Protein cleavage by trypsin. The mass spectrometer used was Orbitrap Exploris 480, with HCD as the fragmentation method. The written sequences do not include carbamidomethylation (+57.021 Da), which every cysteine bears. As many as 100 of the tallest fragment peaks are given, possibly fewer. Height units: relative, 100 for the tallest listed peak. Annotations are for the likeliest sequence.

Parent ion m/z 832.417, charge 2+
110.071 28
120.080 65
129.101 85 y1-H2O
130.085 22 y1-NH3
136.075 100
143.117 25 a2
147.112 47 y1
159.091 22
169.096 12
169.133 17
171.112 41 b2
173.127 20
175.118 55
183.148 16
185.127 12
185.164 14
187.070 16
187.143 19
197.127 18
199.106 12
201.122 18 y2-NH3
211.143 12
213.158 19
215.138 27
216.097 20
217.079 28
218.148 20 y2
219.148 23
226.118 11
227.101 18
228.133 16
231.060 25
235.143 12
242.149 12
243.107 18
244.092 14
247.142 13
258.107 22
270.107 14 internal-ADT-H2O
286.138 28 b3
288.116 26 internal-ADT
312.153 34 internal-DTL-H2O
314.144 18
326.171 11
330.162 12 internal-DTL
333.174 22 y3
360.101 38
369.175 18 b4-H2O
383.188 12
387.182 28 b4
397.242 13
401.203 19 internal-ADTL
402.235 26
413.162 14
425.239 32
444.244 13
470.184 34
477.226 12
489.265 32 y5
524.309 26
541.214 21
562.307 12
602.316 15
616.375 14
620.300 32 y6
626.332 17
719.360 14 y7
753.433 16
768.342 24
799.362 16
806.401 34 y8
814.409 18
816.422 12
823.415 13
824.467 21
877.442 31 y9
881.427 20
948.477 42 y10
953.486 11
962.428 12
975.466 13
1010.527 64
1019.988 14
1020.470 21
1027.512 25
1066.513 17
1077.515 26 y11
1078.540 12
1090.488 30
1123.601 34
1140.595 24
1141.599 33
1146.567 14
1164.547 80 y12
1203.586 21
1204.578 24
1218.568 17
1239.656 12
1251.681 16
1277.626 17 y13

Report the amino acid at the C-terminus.
Lysine, K.

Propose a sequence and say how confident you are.
VADTLSEAASVMGVDAK (prob. 99%)

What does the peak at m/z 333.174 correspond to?
The ion observed at m/z 333.174 is y3. It represents the last 3 residues (DAK), charge 1+.

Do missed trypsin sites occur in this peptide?
There are none.

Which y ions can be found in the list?
y1, y2, y3, y5, y6, y7, y8, y9, y10, y11, y12 and y13.

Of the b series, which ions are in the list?
b2, b3 and b4.